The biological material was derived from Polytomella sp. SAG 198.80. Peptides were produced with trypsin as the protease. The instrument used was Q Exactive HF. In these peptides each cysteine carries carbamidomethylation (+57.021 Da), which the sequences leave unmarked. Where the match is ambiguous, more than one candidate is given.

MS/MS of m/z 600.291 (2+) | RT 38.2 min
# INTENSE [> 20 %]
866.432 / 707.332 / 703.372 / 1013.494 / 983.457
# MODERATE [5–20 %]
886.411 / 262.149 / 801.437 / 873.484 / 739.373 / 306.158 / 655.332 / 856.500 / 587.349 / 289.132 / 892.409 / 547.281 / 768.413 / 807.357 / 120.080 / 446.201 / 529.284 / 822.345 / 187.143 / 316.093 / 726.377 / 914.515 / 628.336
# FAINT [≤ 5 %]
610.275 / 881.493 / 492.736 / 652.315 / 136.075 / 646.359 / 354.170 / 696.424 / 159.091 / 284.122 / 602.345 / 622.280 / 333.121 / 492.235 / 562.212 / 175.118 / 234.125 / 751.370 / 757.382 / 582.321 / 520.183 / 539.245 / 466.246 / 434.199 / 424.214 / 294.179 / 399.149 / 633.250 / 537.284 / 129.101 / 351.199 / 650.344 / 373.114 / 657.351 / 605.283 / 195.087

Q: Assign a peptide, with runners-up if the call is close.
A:
* WFYGVIGDSR	0.99

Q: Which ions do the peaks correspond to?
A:
120.080 → imm F
136.075 → imm Y
159.091 → imm W
175.118 → y1+
262.149 → y2+
306.158 → a2+
434.199 → y4+
547.281 → y5+
628.336 → y6-H2O+
646.359 → y6+
703.372 → y7+
866.432 → y8+
1013.494 → y9+

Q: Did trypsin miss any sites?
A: No missed sites.

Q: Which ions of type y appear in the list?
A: y1, y2, y4, y5, y6, y7, y8 and y9.